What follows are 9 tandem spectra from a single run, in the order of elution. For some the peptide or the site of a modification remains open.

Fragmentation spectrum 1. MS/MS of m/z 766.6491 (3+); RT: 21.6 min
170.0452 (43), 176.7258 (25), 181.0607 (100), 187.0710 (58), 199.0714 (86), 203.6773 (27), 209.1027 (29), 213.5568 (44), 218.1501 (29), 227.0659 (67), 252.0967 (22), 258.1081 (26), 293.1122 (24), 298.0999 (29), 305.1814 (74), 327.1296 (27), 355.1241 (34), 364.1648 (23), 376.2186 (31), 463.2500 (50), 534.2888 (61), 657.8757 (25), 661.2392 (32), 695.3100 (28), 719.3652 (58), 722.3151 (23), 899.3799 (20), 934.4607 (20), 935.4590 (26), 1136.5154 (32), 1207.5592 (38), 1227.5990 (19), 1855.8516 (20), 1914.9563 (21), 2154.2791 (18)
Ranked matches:
- EDAGEYEC[+57.0215]HASN[+0.9840]SQGQASASAK (confidence 0.90)
Molecular formula: C90H136N28O41S | Explained intensity: 51% | Protein match: Insulin-like growth factor-binding protein 7 (IGFBP7, Q16270) | Observed mass: 2296.925 Da
Peak labels:
187.0710 → internal DA
209.1027 → internal HA
218.1501 → y2
227.0659 → b2-H2O
258.1081 → internal AGE
293.1122 → internal EY
298.0999 → b3-H2O
305.1814 → y3
355.1241 → b4-H2O
376.2186 → y4
463.2500 → y5
534.2888 → y6
719.3652 → y8
934.4607 → y10
1136.5154 → y12
1207.5592 → y13

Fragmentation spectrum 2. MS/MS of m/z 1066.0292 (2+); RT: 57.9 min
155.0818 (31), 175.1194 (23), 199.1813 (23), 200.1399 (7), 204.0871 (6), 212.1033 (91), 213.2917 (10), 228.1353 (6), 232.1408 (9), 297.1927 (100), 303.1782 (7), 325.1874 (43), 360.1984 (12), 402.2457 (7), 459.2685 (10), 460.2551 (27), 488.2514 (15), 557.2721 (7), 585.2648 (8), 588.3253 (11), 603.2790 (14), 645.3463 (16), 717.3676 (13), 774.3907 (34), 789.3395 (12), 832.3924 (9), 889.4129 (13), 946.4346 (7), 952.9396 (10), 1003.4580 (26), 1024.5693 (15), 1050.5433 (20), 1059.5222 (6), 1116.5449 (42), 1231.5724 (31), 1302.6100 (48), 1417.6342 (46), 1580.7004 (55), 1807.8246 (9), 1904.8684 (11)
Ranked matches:
- IIPGGIYDADLNDE[+57.0215]WVQR (confidence 0.35)
- IIPGGIYDADLND[+57.0215]EWVQR (confidence 0.35)
The site of the modification is ambiguous.
Observed mass: 2130.044 Da
Peak labels (first sequence):
155.0818 → internal PG
175.1194 → y1
199.1813 → a2
200.1399 → internal LN-CO
212.1033 → internal PGG
228.1353 → internal LN
303.1782 → y2
325.1874 → internal IPGG
402.2457 → y3
488.2514 → internal PGGIY
588.3253 → y4
603.2790 → internal PGGIYD
774.3907 → y5
889.4129 → y6
952.9396 → y16^2
1003.4580 → y7
1116.5449 → y8
1231.5724 → y9
1302.6100 → y10
1417.6342 → y11
1580.7004 → y12
1807.8246 → y15
1904.8684 → y16

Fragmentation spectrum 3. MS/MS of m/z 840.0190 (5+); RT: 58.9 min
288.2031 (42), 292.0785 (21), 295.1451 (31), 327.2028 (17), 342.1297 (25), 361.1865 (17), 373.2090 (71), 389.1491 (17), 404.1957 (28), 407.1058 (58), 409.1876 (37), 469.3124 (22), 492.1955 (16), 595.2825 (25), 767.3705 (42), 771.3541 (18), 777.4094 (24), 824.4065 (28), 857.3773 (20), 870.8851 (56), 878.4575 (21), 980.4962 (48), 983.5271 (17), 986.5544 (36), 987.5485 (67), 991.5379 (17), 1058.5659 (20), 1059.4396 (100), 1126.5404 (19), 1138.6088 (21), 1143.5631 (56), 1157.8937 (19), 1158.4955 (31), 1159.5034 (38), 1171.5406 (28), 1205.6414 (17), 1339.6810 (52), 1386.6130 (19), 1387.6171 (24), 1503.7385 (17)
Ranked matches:
- FFNVLTTNTDGKIEFISTMEGYK[+57.0215]YPVYGVQWHPEK (confidence 0.05)
- FFNVLTTNTDGK[+57.0215]IEFISTMEGYKYPVYGVQWHPEK (confidence 0.05)
- FFNVLTTNTDGKIEFISTME[+57.0215]GYKYPVYGVQWHPEK (confidence 0.05)
- FFNVLTTNTDGKIE[+57.0215]FISTMEGYKYPVYGVQWHPEK (confidence 0.05)
The site of the modification is ambiguous.
Observed mass: 4195.059 Da
Peak labels (first sequence):
295.1451 → b2
327.2028 → internal NVL
361.1865 → internal FNV
373.2090 → y3
404.1957 → y6-NH3^2
409.1876 → b3
824.4065 → y6
980.4962 → y8
1126.5404 → y9-NH3
1143.5631 → y9
1339.6810 → y11

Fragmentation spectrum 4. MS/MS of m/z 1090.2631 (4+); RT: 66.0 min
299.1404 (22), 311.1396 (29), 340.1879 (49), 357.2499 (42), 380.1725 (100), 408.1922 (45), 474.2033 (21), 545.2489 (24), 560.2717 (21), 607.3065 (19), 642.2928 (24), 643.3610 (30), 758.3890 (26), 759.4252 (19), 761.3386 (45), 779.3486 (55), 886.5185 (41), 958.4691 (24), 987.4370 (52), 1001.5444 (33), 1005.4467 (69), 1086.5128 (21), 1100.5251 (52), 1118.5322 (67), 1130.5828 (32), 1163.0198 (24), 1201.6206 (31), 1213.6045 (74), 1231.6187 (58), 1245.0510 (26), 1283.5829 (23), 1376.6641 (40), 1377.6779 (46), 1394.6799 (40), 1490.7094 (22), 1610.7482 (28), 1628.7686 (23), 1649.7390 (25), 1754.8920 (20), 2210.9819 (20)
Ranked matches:
- HPYFYAPELLYYANKYN[+0.9840]GVFQEC[+57.0215]C[+57.0215]QAEDKGAC[+57.0215]LLPK (confidence 0.80)
Observed mass: 4357.023 Da
Peak labels:
311.1396 → internal YF
340.1879 → internal PEL
357.2499 → y3
380.1725 → b3-H2O
408.1922 → internal PYF
474.2033 → internal YFY
545.2489 → b4
607.3065 → b10-H2O^2
642.2928 → internal PYFYA
761.3386 → b6-H2O
779.3486 → b6
886.5185 → y8
987.4370 → b8-H2O
1001.5444 → y9
1005.4467 → b8
1100.5251 → b9-H2O
1118.5322 → b9
1130.5828 → y10
1163.0198 → y20^2
1201.6206 → y11
1213.6045 → b10-H2O
1231.6187 → b10
1376.6641 → b11-H2O
1377.6779 → b11-H2O+i
1394.6799 → b11
1610.7482 → b13-H2O
1628.7686 → b13
1649.7390 → y14

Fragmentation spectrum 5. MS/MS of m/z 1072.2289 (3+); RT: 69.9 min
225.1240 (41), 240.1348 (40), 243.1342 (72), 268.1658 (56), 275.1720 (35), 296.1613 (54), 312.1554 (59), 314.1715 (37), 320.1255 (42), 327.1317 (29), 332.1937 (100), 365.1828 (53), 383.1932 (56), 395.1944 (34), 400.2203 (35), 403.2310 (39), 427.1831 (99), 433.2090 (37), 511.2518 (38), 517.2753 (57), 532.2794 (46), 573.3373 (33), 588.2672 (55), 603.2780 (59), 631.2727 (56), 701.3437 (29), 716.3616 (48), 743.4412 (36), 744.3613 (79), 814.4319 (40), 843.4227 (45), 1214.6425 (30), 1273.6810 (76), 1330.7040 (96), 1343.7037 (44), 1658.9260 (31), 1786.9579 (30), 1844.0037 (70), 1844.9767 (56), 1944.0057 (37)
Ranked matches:
- ELASQPDVDGFLVGGASLKPEFVDIINAK[+57.0215]Q (confidence 0.35)
Observed mass: 3213.665 Da
Peak labels:
225.1240 → b2-H2O
243.1342 → b2
296.1613 → b3-H2O
312.1554 → internal PDV
314.1715 → b3
320.1255 → internal DGF
332.1937 → y2
383.1932 → b4-H2O
400.2203 → internal LASQ
403.2310 → y3
427.1831 → internal PDVD
433.2090 → internal DGFL
511.2518 → b5-H2O
517.2753 → y4
588.2672 → internal PEFVD
631.2727 → internal PDVDGF
743.4412 → y6
1330.7040 → y11
1343.7037 → y25^2
1658.9260 → y14
1786.9579 → y16
1844.0037 → y17

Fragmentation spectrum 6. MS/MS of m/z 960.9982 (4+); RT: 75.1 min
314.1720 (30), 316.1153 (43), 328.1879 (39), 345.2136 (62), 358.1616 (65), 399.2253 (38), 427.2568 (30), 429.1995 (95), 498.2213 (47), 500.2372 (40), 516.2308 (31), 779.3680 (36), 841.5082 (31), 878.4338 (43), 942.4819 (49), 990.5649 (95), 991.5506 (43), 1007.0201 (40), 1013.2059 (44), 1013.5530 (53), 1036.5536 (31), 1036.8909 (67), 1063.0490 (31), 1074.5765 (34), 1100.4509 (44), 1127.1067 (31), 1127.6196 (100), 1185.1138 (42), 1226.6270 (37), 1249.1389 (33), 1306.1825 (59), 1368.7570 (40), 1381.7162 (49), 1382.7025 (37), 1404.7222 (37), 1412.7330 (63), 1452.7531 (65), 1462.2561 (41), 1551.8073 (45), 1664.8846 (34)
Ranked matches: unknown
Observed mass: 3839.964 Da

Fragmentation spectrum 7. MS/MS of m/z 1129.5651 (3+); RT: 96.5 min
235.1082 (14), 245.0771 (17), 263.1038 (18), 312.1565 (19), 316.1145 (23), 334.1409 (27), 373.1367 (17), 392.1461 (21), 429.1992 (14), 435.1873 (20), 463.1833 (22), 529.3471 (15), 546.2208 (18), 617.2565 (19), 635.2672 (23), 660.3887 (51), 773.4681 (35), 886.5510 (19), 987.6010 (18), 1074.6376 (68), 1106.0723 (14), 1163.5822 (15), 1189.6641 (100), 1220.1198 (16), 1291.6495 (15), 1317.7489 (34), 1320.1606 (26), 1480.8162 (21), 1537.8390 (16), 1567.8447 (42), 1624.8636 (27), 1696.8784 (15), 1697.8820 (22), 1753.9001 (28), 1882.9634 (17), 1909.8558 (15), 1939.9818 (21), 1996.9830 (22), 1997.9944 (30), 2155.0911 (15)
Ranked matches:
- TAFDEAIAELDTLNE[+57.0215]ESYKDSTLIMQLLR (confidence 0.35)
- TAFDEAIAELDTLNEE[+57.0215]SYKDSTLIMQLLR (confidence 0.35)
The site of the modification is ambiguous.
Observed mass: 3385.673 Da
Peak labels (first sequence):
235.1082 → internal FD-CO
245.0771 → internal DE
263.1038 → internal FD
316.1145 → internal E[+57.0215]E
334.1409 → internal AFD
392.1461 → internal FDE
429.1992 → internal DEAI
435.1873 → b4
463.1833 → internal AFDE
529.3471 → y4
546.2208 → b5-H2O
617.2565 → b6-H2O
635.2672 → b6
660.3887 → y5
773.4681 → y6
886.5510 → y7
987.6010 → y8
1074.6376 → y9
1106.0723 → y18^2
1163.5822 → y19^2
1189.6641 → y10
1220.1198 → y20^2
1317.7489 → y11
1320.1606 → y22^2
1480.8162 → y12
1567.8447 → y13
1696.8784 → y14
1697.8820 → y14+i
1882.9634 → y15
1996.9830 → y16
1997.9944 → y16+i

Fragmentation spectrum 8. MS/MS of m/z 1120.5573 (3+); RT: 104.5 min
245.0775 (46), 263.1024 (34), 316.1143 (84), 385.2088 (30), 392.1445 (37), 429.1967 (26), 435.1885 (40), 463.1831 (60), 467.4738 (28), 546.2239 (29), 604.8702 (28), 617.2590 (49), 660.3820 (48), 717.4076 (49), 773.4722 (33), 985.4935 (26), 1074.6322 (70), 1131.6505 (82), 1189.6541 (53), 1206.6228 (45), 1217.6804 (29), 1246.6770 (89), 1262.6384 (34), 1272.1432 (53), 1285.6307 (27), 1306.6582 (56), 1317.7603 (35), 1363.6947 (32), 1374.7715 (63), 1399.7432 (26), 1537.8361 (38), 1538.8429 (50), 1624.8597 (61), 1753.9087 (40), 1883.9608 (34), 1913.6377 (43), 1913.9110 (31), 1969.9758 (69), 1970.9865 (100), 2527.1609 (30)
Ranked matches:
- TAFDEAIAELDTLSEESYK[+57.0215]DSTLIMQLLR (confidence 0.20)
- TAFDEAIAELDTLSEESYKD[+57.0215]STLIMQLLR (confidence 0.15)
The site of the modification is ambiguous.
Observed mass: 3358.650 Da
Peak labels (first sequence):
245.0775 → internal DE
263.1024 → internal FD
316.1143 → internal DEA
385.2088 → internal EAIA
392.1445 → internal FDE
429.1967 → internal DEAI
435.1885 → b4
463.1831 → internal AFDE
546.2239 → b5-H2O
617.2590 → b6-H2O
660.3820 → y5
773.4722 → y6
985.4935 → y16^2
1074.6322 → y9
1189.6541 → y10
1206.6228 → y20^2
1262.6384 → y21-NH3^2
1306.6582 → y22^2
1374.7715 → y11
1537.8361 → y12
1538.8429 → y12+i
1624.8597 → y13
1753.9087 → y14
1969.9758 → y16
1970.9865 → y16+i

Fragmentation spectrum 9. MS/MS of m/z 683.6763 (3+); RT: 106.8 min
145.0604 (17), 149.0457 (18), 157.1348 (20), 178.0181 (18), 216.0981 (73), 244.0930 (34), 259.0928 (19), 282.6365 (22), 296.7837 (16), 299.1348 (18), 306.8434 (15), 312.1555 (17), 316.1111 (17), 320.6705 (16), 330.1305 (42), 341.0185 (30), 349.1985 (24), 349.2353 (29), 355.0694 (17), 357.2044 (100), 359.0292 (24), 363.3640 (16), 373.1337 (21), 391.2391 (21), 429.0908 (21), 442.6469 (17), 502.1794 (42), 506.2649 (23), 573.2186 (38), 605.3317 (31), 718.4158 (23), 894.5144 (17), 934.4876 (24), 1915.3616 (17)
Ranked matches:
- [+57.0215]-DAEEAISQTIDTIVDMIK (confidence 0.70)
Observed mass: 2048.007 Da
Peak labels:
145.0604 → a1
216.0981 → a2
244.0930 → b2
330.1305 → internal AEE
373.1337 → b3
391.2391 → y3
502.1794 → b4
506.2649 → y4
573.2186 → b5
605.3317 → y5
718.4158 → y6
934.4876 → y8

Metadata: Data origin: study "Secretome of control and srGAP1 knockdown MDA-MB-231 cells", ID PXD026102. The sample was obtained from Homo sapiens. Peptides were produced with trypsin as the protease. Acquired on Q Exactive HF.